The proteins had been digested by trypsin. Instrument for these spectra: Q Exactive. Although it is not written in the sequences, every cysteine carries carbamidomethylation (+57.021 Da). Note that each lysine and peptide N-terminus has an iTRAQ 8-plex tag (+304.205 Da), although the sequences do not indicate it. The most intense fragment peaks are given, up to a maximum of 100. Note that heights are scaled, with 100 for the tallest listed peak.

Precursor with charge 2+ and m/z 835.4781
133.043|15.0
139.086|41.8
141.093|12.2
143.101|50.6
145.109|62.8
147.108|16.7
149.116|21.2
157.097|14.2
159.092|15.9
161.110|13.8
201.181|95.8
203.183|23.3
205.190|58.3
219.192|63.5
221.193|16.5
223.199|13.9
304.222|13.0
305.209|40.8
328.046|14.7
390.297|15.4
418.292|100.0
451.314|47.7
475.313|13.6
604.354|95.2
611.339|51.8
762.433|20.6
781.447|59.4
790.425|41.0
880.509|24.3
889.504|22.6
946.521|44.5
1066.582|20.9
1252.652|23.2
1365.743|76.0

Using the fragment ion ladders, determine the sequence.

The precursor appears at m/z 835.4781 with charge 2+; its neutral mass is 1668.942 Da.

Stepping through the y ions from the C-terminus, beginning from water plus a proton (19.018):
y1 451.314: +432.296 = K(+304.21)
y2 611.339: +160.025 = C(+57.02)
y4 781.447: +170.108 = possibly A + V, or G + L/I (order not shown)
y5 880.509: +99.062 = V
y6 1066.582: +186.073 = W
y? 1252.652: +186.070 = possibly W, or A + D, or E + G (order not shown)
Taking the last y ion from MH+ leaves 417.30 = L/I with the terminal +304.21

Starting from a proton (1.007), the b series reads from the N-terminus:
b1 418.292: +417.285 = L/I with the terminal +304.21
b2 475.313: +57.021 = G
b3 604.354: +129.041 = E
b4 790.425: +186.071 = W
b5 889.504: +99.079 = V
b6 946.521: +57.017 = G
The gap from the last b ion to the whole peptide (MH+, less water) is 705.42, which corresponds to a stretch of undetermined residues

The complement of y 611.339 lies 113.10 from b 946.521: L/I

Sequence matched: LGEWVGLCK (theoretical mass 1668.948 Da). The masses do not tell L from I, so that choice is not read from the ladders.

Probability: 0.99
Assignments:
418.292 → b1
604.354 → b3
781.447 → y4
611.339 → y2
451.314 → y1
946.521 → b6
790.425 → b4
305.209 → whole tag
880.509 → y5
1252.652 → y8
889.504 → b5
1066.582 → y6
762.433 → a4
159.092 → W immonium
390.297 → a1
133.043 → C(cam) immonium
157.097 → VG internal
475.313 → b2